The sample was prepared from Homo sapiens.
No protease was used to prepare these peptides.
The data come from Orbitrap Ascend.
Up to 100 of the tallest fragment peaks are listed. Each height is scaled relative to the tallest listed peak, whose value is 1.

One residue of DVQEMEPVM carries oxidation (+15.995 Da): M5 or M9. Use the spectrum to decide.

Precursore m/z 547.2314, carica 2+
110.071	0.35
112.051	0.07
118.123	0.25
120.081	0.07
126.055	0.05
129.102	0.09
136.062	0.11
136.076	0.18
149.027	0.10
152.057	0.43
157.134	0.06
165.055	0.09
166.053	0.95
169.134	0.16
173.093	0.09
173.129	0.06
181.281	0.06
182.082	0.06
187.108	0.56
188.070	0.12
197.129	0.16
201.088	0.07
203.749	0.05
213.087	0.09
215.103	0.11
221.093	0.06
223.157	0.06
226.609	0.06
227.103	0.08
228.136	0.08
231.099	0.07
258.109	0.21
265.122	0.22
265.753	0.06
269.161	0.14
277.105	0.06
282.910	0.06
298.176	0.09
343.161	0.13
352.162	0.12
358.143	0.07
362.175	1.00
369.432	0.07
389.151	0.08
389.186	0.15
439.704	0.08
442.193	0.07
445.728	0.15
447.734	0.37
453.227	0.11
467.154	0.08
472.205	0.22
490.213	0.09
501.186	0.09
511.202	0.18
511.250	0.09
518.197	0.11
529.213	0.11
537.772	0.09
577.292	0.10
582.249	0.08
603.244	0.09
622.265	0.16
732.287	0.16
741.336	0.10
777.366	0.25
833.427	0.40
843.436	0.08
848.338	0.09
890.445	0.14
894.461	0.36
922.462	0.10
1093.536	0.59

It sits on M9: DVQEMEPVM[Oxidation]. When tested against y1 at 166.053, y2 at 265.122 and y3 at 362.175, the placement at M9 holds and the placement at M5 does not.

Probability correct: 99%
Ion assignments: 166.05 -> y1 | 187.11 -> a2 | 215.10 -> b2 | 265.12 -> y2 | 298.18 -> y3-CH4SO | 343.16 -> b3 | 358.14 -> internal MEP | 362.18 -> y3 | 389.15 -> internal QEM | 472.21 -> b4 | 603.24 -> b5 | 732.29 -> b6